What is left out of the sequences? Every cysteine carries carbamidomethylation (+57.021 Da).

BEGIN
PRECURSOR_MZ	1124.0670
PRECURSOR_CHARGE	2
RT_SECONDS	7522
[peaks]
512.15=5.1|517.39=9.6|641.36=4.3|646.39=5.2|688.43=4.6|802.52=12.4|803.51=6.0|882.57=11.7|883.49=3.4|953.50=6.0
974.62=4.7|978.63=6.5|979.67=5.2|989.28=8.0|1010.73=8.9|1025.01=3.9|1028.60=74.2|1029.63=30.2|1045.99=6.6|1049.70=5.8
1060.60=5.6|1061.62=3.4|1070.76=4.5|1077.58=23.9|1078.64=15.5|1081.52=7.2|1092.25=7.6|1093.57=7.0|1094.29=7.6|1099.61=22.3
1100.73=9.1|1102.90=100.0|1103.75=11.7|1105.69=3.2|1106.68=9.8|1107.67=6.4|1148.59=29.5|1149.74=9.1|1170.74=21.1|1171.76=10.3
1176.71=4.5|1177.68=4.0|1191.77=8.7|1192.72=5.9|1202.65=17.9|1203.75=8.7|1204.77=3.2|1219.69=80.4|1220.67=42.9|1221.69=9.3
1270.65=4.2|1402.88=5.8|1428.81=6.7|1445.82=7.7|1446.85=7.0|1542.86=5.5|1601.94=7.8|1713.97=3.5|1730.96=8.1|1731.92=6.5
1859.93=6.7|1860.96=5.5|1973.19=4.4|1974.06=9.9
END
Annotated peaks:
517.39 y4
646.39 y5
688.43 b5-NH3
802.52 y7
803.51 y7 isotope
978.63 b7
979.67 b7 isotope
989.28 y17^2
1028.60 y9
1029.63 y9 isotope
1049.70 a8
1060.60 b8-NH3
1061.62 b8-NH3 isotope
1077.58 b8
1078.64 b8 isotope
1099.61 y10
1100.73 y10 isotope
1148.59 b9
1149.74 b9 isotope
1170.74 y11
1171.76 y11 isotope
1191.77 a10
1202.65 b10-NH3
1203.75 b10-NH3 isotope
1219.69 b10
1220.67 b10 isotope
1428.81 b12-NH3
1445.82 b12
1446.85 b12 isotope
1542.86 y14
1601.94 b14
1713.97 b15-NH3
1730.96 b15
1731.92 b15 isotope
1859.93 b16
1860.96 b16 isotope
Shortlist:
1. (+43.01)-NIRFMCLVAAPEGVEELQK [likely]

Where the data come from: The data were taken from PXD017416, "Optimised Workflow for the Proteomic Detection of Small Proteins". Species of origin: Bacillus subtilis subsp. subtilis str. 168. Proteolysis: trypsin. The fragments were produced by CID. Expect fragment mass errors of up to 0.5 m/z.